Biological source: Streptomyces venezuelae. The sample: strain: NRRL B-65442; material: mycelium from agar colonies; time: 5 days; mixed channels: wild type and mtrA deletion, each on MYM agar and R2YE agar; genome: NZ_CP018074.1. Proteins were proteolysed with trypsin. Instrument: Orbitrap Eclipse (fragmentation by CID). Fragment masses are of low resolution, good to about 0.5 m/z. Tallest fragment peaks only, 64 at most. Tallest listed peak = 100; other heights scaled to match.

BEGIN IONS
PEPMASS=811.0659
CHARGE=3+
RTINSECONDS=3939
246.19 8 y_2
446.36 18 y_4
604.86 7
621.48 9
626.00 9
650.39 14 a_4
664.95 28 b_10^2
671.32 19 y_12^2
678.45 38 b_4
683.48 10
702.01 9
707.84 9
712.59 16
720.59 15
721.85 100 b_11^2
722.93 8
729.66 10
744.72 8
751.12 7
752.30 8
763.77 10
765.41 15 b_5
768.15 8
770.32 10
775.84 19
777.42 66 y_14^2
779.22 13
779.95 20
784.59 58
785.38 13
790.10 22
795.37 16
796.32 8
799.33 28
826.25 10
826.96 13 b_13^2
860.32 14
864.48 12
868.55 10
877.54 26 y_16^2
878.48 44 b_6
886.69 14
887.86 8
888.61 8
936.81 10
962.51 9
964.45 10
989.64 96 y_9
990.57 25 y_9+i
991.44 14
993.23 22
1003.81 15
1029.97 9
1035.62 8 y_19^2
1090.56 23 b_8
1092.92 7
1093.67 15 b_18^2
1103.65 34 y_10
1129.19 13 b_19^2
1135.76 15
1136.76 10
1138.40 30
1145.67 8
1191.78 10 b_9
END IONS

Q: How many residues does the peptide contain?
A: It has 20 residues.

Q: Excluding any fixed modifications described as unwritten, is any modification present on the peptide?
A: Yes: a TMTpro tag on the N-terminus.

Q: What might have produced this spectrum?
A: (+304.21)-GNSDSLPDTHNPLFADAEAR [99%]

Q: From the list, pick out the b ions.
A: b4, b5, b6, b8, b9, b10, b11, b13, b18 and b19.

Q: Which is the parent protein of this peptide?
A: Putative acetyl-CoA acetyltransferase (Q9EYM8), residues 126 to 145.

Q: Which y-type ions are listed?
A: y2, y4, y9, y10, y12, y14, y16 and y19.